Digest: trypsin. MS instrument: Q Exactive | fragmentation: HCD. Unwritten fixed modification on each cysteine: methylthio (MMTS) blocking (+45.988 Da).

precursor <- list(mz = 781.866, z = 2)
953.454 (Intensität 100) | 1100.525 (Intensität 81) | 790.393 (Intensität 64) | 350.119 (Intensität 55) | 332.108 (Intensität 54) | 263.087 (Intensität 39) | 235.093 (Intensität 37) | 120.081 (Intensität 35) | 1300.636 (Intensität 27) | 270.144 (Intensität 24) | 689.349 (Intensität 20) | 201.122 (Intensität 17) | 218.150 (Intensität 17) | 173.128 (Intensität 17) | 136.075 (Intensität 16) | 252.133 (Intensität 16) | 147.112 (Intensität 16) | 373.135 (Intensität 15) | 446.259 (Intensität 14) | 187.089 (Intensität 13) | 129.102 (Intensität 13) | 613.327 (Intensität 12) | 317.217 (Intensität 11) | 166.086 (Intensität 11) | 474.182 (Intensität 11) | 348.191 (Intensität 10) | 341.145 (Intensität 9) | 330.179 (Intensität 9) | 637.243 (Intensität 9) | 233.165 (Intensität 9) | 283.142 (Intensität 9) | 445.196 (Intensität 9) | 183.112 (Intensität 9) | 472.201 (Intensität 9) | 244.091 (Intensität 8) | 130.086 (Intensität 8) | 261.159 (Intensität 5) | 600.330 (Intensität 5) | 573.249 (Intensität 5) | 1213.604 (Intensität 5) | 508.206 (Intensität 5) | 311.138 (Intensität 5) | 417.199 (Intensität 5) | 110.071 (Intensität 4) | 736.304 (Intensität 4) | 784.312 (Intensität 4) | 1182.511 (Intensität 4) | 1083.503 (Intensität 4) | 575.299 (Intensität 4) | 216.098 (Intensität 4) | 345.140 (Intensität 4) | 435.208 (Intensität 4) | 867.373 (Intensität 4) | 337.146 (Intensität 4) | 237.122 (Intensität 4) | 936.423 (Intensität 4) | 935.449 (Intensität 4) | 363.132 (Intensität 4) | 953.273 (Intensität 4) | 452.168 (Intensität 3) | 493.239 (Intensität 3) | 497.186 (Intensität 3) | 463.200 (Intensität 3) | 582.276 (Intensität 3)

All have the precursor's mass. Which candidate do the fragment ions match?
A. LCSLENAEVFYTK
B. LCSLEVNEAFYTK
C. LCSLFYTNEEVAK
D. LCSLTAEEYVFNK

Candidate C. Matched b and y fragment ions: 7 for A, 7 for B, 14 for C and 8 for D.

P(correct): 99%
Ions assigned: 953.454 [y8]; 1100.525 [y9]; 790.393 [y7]; 350.119 [b3]; 332.108 [b3-H2O]; 263.087 [b2]; 235.093 [a2]; 120.081 [imm F]; 1300.636 [y11]; 689.349 [y6]; 201.122 [y2-NH3]; 218.150 [y2]; 136.075 [imm Y]; 147.112 [y1]; 373.135 [NEE internal]; 446.259 [y4]; 129.102 [y1-H2O]; 317.217 [y3]; 474.182 [TNEE internal]; 348.191 [SLF internal]; 330.179 [SLF-H2O internal]; 233.165 [LF-CO internal]; 283.142 [FY-CO internal]; 445.196 [b4-H2O]; 472.201 [NEEV internal]; 244.091 [NE internal]; 130.086 [y1-NH3]; 261.159 [LF internal]; 1213.604 [y10]; 508.206 [YTNE internal]; 311.138 [FY internal]; 1083.503 [y9-NH3]; 575.299 [y5]; 216.098 [TN internal]; 345.140 [TNE internal]; 435.208 [a4]; 936.423 [y8-NH3]; 935.449 [y8-H2O]; 497.186 [CSLF internal]; 463.200 [b4]